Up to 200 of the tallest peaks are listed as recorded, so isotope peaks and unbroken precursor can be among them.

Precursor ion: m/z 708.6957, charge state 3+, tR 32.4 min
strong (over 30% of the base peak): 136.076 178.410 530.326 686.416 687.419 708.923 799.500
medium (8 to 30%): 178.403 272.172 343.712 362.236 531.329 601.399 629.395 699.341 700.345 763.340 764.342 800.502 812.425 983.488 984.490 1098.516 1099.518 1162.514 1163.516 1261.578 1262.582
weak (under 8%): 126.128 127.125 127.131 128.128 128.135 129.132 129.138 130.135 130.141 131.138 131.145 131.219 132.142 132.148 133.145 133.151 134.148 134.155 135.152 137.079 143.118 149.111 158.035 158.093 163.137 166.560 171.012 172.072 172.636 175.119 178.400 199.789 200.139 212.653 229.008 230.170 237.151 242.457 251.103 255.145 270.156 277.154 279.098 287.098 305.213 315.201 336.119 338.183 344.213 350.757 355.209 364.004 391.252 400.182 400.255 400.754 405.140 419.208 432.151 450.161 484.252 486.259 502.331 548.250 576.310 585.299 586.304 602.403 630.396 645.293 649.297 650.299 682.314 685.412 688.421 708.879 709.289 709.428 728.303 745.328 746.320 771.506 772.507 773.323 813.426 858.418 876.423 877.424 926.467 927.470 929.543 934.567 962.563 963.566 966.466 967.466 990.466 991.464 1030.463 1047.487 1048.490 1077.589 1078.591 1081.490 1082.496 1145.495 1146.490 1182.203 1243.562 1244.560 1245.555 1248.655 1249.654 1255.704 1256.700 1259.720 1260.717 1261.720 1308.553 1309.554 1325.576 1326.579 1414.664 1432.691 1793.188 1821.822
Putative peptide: (+304.21)-PAVGIYNDNINTEM(+15.99)PR
Conf.: secure
Mods: a TMTpro tag on the N-terminus and oxidation on M14 | Theoretical neutral mass: 2123.0642 Da | Mass error: +0.5 ppm | Backbone bonds with an ion: 9 of 15 | Protein: CUB domain-containing protein 1 (CDCP1, Q9H5V8) | Location: 702-717 | Precursor neutral mass: 2123.065 Da | Specificity: one end was not made by the enzyme
Peak assignments:
175.119	y1 +R
272.172	y2 +P
419.208	y3 +M(+15.99)
548.250	y4 +E
649.297	y5 +T
763.340	y6 +N
876.423	y7 +I
990.466	y8 +N
629.395	b4
1248.655	b9
158.093	y1-NH3
255.145	y2-NH3
355.209	y3-CH4SO
484.252	y4-CH4SO
585.299	y5-CH4SO
699.341	y6-CH4SO
745.328	y6-H2O
746.320	y6-NH3
812.425	y7-CH4SO
858.418	y7-H2O
926.467	y8-CH4SO
601.399	a4
136.076	imm(Y)
305.213	cleaved tag
126.128	reporter ion
127.125	reporter ion
127.131	reporter ion
128.128	reporter ion
128.135	reporter ion
129.132	reporter ion
129.138	reporter ion
130.135	reporter ion
130.141	reporter ion
131.138	reporter ion
131.145	reporter ion
132.142	reporter ion
132.148	reporter ion
133.145	reporter ion
133.151	reporter ion
134.148	reporter ion
134.155	reporter ion
135.152	reporter ion
137.079	imm(Y) M+1
586.304	y5-CH4SO M+1
602.403	a4 M+1
630.396	b4 M+1
650.299	y5 M+1
700.345	y6-CH4SO M+1
764.342	y6 M+1
813.426	y7-CH4SO M+1
877.424	y7 M+1
927.470	y8-CH4SO M+1
1249.654	b9 M+1

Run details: The analysed material came from Homo sapiens. The sample: strain: HCT116; material: cell lysate; extract: soluble fraction after 48-58 °C heat gradient; multiplexed treatments: water control, O-acetyl-ADP-ribose, ADP-ribose, nicotinamide, NAD, AMP (1 mM each). Proteins were proteolysed with trypsin. MS instrument: Orbitrap Fusion Lumos | fragmentation: HCD.